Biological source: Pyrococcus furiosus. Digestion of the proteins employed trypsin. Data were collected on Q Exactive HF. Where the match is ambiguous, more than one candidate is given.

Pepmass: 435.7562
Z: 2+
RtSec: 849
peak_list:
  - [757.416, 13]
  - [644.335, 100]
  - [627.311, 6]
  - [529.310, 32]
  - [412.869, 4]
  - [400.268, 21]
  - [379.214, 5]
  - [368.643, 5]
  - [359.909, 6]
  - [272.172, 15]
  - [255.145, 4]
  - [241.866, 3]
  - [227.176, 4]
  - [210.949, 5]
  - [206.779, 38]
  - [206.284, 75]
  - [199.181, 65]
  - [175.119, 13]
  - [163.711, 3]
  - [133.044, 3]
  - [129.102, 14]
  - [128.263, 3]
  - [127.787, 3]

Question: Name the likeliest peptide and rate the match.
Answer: LIDEKPR (prob. 0.99)

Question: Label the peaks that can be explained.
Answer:
| m/z | ion |
|---|---|
| 175.119 | y1 |
| 272.172 | y2 |
| 400.268 | y3 |
| 529.310 | y4 |
| 644.335 | y5 |
| 757.416 | y6 |
| 379.214 | y6^2+ |
| 227.176 | b2 |
| 255.145 | y2-NH3 |
| 627.311 | y5-NH3 |
| 199.181 | a2 |

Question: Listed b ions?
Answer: b2.

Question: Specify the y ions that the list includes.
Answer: y1, y2, y3, y4, y5 and y6.

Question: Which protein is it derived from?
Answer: VOC domain-containing protein (PF1948, Q8TZN9), residues 99 to 105.